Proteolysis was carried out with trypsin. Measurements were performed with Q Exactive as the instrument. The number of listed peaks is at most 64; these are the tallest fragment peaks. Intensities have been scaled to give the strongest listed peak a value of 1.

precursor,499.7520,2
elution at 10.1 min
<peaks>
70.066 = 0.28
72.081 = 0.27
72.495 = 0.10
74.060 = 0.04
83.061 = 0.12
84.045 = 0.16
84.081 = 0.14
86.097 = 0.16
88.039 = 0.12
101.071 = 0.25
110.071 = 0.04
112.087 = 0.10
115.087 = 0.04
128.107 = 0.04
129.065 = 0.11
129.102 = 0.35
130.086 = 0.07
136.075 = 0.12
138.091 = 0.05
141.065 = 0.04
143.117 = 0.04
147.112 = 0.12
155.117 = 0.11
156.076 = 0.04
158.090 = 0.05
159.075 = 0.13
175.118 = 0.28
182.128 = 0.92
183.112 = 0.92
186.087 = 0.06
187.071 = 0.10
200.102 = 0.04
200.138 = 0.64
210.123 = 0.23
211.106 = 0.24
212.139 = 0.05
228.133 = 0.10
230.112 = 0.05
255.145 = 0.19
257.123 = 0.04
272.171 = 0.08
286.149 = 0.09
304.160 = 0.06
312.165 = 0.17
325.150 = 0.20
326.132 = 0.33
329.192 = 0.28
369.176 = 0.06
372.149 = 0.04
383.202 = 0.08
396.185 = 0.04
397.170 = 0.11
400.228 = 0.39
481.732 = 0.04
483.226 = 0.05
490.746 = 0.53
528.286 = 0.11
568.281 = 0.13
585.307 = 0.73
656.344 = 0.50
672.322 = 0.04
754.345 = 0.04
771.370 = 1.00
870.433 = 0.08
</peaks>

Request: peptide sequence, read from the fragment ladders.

The neutral mass of the precursor (m/z 499.7520, 2+) is 997.489 Da.

y fragments, read from the C-terminus, starting with one water and one proton (19.018):
y1 175.118: +156.100 = R
y2 272.171: +97.053 = P
y3 329.192: +57.021 = G
y4 400.228: +71.036 = A
y5 528.286: +128.058 = Q
y6 585.307: +57.021 = G
y7 656.344: +71.037 = A
y8 771.370: +115.026 = D
y9 870.433: +99.063 = V
Subtracting the last y ion from MH+: 128.06 = Q

matched_peptide = QVDAGQAGPR; calculated_mass = 997.494 Da.

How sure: firm, 99%
Fragment ions: y8 = 771.370; y6 = 585.307; a2 = 200.138; parent-H2O 2+ = 490.746; y7 = 656.344; y4 = 400.228; b3-NH3 = 326.132; y3 = 329.192; y1 = 175.118; immonium P = 70.066; immonium V = 72.081; a1 = 101.071; b2-NH3 = 211.106; b2-H2O = 210.123; b3-H2O = 325.150; y2-NH3 = 255.145; y3-NH3 = 312.165; immonium Q-NH3 = 84.045; int(DA-CO) = 159.075; y6-NH3 = 568.281; immonium D = 88.039; b4-NH3 = 397.170; y5 = 528.286; int(AG) = 129.065; immonium R-NH3 = 112.087; b2 = 228.133; int(DA) = 187.071; y2 = 272.171; y4-NH3 = 383.202; y9 = 870.433; int(GQ) = 186.087; y1-NH3 = 158.090; int(AGQ) = 257.123; int(QA) = 200.102; y8-NH3 = 754.345; int(DAGQ) = 372.149; b4-H2O = 396.185